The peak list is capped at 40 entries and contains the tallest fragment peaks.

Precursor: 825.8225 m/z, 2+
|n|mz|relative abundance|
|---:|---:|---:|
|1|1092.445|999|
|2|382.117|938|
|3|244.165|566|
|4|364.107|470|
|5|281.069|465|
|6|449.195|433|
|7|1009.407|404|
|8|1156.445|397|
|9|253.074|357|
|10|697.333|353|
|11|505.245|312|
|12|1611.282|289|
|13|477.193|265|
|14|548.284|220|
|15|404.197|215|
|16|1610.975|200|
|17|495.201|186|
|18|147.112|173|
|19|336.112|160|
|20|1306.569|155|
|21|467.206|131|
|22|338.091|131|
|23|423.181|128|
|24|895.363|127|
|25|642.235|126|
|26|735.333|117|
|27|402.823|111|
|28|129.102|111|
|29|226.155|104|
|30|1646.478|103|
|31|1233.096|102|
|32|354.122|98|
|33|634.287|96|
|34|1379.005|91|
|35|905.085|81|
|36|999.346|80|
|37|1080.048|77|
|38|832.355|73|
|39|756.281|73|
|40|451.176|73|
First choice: C[Pyro-carbamidomethyl]HTIM[Oxidation]NC[Carbamidomethyl]TETC[Carbamidomethyl]PK (75%)
Precursor neutral mass: 1649.630 Da
What each peak is: 147.112 y1 | 244.165 y2 | 404.197 y3 | 505.245 y4 | 634.287 y5 | 735.333 y6 | 895.363 y7 | 1009.407 y8 | 1156.445 y9 | 281.069 b2 | 382.117 b3 | 495.201 b4 | 642.235 b5 | 756.281 b6 | 129.102 y1-H2O | 226.155 y2-H2O | 1092.445 y9-CH4SO | 1306.569 y11-CH4SO | 364.107 b3-H2O | 477.193 b4-H2O | 999.346 b8-H2O | 253.074 a2 | 354.122 a3 | 467.206 a4

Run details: organism=Schistosoma mansoni. Sample conditions: material: esophageal fragment of adult worm; time: adult, 45 days after mouse infection. Proteolysis: trypsin. MS used: Q Exactive HF.